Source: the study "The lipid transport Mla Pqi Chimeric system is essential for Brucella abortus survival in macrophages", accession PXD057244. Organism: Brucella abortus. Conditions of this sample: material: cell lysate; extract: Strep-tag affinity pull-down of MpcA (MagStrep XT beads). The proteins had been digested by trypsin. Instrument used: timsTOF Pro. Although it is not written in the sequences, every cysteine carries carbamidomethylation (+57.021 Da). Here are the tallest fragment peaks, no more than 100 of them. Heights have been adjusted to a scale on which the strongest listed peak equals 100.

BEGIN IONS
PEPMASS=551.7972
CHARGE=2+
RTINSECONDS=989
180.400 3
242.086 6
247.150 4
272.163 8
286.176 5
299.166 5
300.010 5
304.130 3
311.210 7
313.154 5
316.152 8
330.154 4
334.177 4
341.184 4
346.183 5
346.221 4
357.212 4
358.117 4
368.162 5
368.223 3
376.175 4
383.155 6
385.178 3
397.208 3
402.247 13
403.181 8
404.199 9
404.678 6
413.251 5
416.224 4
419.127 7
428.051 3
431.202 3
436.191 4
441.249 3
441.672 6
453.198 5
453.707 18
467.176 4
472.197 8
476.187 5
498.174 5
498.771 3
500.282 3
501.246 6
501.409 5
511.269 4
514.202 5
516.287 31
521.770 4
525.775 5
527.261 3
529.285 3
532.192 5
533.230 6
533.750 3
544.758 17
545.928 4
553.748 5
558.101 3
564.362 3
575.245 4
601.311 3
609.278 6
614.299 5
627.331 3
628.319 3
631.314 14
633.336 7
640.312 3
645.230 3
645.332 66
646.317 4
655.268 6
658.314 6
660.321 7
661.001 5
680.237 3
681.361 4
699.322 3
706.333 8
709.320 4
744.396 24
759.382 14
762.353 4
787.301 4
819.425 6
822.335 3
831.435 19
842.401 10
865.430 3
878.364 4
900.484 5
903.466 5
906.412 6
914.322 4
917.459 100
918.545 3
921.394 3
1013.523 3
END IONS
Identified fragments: y6 (645.332), y5 (516.287), y7 (744.396), y8 (831.435), y4 (402.247), b3 (272.163), int. SSVE (403.181), int. SVE (316.152), b4-H2O (341.184), y8^2+ (416.224), y6-H2O (627.331), y10-H2O (1013.523)
Peptide candidates:
* AISSVENGVAR 0.99
Modified residues: none
Theoretical neutral mass: 1101.5778 Da
Precursor error: +1.8 ppm
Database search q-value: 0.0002
Protein match: Guanylate kinase (gmk, Q57EQ3)
Organism: Brucella abortus
Observed mass: 1101.580 Da